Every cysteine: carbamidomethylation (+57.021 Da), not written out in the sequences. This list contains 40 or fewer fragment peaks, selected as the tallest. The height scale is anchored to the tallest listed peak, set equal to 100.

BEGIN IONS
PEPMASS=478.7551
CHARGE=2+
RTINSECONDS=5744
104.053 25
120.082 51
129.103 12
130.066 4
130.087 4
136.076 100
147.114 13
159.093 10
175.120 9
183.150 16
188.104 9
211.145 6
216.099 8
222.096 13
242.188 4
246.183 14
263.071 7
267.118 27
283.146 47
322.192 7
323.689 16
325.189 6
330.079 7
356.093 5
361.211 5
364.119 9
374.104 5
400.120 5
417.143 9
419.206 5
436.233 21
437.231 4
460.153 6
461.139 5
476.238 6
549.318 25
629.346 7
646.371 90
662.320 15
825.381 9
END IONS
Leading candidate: YFPLNFR - 99%
Error: +4.2 ppm
Share of listed intensity explained: 63%
Bonds covered: 5 of 6
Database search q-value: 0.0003
Precursor neutral mass: 955.496 Da
Order not fixed by the main ion series: Y1-F2
Assigned peaks: 120.082 is F immonium | 136.076 is Y immonium | 175.120 is y1 | 183.150 is internal PL-CO | 211.145 is internal PL | 283.146 is a2 | 322.192 is y2 | 323.689 is y5(2+) | 325.189 is internal PLN | 419.206 is y3-NH3 | 436.233 is y3 | 549.318 is y4 | 629.346 is y5-NH3 | 646.371 is y5

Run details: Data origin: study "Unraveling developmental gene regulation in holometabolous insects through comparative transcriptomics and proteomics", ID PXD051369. In terms of species, the sample is from Bombyx mori. Conditions of this sample: material: whole animal; time: egg, freshly laid (white); stage: egg. Proteins were subjected to digestion with trypsin. Instrument used: Orbitrap Exploris 480. Fragmentation used: HCD.